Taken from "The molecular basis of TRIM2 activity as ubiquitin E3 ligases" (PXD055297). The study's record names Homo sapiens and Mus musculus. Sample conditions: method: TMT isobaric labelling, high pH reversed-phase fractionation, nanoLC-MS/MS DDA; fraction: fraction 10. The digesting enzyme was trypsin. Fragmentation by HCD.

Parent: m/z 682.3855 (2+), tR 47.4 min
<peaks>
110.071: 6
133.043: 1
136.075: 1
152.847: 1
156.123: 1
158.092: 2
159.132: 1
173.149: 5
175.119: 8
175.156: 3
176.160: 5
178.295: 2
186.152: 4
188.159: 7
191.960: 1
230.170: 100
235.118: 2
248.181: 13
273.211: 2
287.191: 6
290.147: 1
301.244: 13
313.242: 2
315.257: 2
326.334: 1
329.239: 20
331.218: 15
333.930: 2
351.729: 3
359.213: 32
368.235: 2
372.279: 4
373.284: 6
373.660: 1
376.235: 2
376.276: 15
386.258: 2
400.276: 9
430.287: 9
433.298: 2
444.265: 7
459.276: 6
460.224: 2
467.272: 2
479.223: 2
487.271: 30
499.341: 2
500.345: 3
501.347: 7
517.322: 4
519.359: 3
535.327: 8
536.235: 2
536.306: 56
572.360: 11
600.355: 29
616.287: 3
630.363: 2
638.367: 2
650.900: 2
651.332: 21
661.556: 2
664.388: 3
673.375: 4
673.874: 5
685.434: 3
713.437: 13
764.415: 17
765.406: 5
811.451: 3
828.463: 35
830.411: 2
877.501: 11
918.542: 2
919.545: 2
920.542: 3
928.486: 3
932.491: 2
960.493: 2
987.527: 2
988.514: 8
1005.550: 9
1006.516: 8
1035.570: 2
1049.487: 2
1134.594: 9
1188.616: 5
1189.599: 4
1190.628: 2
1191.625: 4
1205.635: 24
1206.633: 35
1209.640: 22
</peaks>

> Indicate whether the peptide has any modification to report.
Yes, report a TMT 6/10/11-plex tag on the N-terminus, carbamidomethylation on C6 and a TMT 6/10/11-plex tag on K7.

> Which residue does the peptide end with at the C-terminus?
Lysine, i.e. K.

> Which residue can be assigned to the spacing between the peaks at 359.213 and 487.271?
Taking the difference yields 128.058, in agreement with glutamine (Q), residue mass 128.059.

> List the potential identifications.
(+229.16)-EQLLDC(+57.02)K(+229.16) - high, 99%

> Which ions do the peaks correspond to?
376.28 → y1
536.31 → y2
651.33 → y3
764.42 → y4
877.50 → y5
1005.55 → y6
359.21 → b1
487.27 → b2
600.36 → b3
713.44 → b4
828.46 → b5
331.22 → a1
459.28 → a2
572.36 → a3
673.38 → precursor-H2O++
673.87 → precursor-NH3++
133.04 → imm C(cam)
230.17 → intact tag